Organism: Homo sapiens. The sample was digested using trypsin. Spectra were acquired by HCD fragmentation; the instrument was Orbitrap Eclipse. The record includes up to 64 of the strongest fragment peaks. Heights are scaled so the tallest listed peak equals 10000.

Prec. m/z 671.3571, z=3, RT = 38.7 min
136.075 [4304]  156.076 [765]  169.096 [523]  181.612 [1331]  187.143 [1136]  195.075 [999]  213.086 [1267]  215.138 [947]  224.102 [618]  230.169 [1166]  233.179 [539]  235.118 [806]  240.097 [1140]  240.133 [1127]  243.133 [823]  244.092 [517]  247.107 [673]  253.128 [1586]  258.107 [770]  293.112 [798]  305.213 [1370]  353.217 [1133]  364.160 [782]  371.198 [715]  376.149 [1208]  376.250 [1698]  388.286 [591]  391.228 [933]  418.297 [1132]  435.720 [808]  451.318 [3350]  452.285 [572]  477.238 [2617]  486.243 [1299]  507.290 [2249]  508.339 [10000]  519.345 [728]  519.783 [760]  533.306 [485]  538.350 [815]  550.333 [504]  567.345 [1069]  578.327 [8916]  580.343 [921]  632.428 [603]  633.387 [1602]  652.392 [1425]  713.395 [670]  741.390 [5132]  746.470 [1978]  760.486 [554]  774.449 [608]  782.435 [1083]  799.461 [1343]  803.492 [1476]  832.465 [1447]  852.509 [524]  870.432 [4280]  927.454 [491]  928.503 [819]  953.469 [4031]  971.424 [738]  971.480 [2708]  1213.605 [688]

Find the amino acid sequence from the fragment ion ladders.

A precursor at m/z 671.3571 with charge 3+ means a neutral mass of 2011.049 Da.

y-ion series, C-terminus onward, starting at 19.018 (water plus a proton):
y1 451.318: +432.300 = K(+304.21)
y2 508.339: +57.021 = G
y4 799.461: +291.122 = a gap that fits Q + Y (order open)
y5 928.503: +129.042 = E
Step from the final y ion to the whole peptide (MH+): 1083.55 = a gap of unknown composition

Beginning at a proton (1.007), read the b ions from the N-terminus:
b1 376.250: +375.243 = A with the terminal +304.21
b2 507.290: +131.040 = M
b3 578.327: +71.037 = A
b4 741.390: +163.063 = Y
b5 870.432: +129.042 = E
b6 971.480: +101.048 = T
b8 1213.605: +242.125 = a gap that fits E + L/I (order open)

From b 971.480, y 928.503 and the neutral mass: 113.08 = L/I

These steps get as far as [TMTpro]-AMAYETLE[gap 291.122]GK[TMTpro], leaving the gaps open. L = Leu or Ile.

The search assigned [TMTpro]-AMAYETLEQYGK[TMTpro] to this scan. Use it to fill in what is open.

The gap of 291.122 is QY, calculated 291.122.
Whole peptide: calculated 2011.058 Da, measured 2011.049.

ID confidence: 99%
Ion assignments:
| m/z | ion |
|---|---|
| 508.339 | y2 |
| 578.327 | b3 |
| 741.390 | b4 |
| 136.075 | Imm-Y |
| 870.432 | b5 |
| 953.469 | b6-H2O |
| 451.318 | y1 |
| 971.480 | b6 |
| 507.290 | b2 |
| 376.250 | b1 |
| 305.213 | intact tag |
| 799.461 | y4 |
| 240.097 | internal EQ-H2O |
| 187.143 | internal TL-CO |
| 782.435 | y4-NH3 |
| 215.138 | internal TL |
| 243.133 | internal LE |
| 928.503 | y5 |
| 293.112 | internal YE |
| 258.107 | internal EQ |
| 1213.605 | b8 |
| 713.395 | a4 |
| 550.333 | a3 |